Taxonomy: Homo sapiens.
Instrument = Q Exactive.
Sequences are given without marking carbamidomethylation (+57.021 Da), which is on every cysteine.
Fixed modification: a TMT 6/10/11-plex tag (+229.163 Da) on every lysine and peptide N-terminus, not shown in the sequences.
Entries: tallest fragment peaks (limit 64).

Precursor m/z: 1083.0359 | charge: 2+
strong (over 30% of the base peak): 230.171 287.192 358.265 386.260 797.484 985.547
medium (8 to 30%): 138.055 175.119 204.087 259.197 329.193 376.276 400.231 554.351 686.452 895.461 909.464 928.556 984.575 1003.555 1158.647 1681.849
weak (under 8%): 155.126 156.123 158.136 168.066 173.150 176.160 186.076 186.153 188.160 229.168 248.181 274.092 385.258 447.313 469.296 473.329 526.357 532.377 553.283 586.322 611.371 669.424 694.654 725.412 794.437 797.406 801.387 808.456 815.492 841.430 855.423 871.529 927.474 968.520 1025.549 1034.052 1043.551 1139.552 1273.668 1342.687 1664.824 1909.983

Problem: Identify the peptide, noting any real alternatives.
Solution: GVPAGNS[Phospho]DTEGGQPGRK
Probability correct: 99%
Other contenders: none in contention

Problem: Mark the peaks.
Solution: 386.260 (b2), 230.171 (whole tag), 358.265 (a2), 287.192 (b1), 797.484 (y5-NH3), 376.276 (y1), 686.452 (y4), 1158.647 (y9), 928.556 (y7), 259.197 (a1), 554.351 (b4), 909.464 (b8-H3PO4), 1681.849 (y15-H3PO4), 725.412 (b6), 1034.052 (precursor-H3PO4++), 669.424 (y4-NH3), 1273.668 (y10), 794.437 (b7-H3PO4), 526.357 (a4), 611.371 (b5), 1342.687 (y11-H3PO4), 871.529 (y6), 1139.552 (b10-H3PO4), 532.377 (y2), 841.430 (y15-H3PO4++)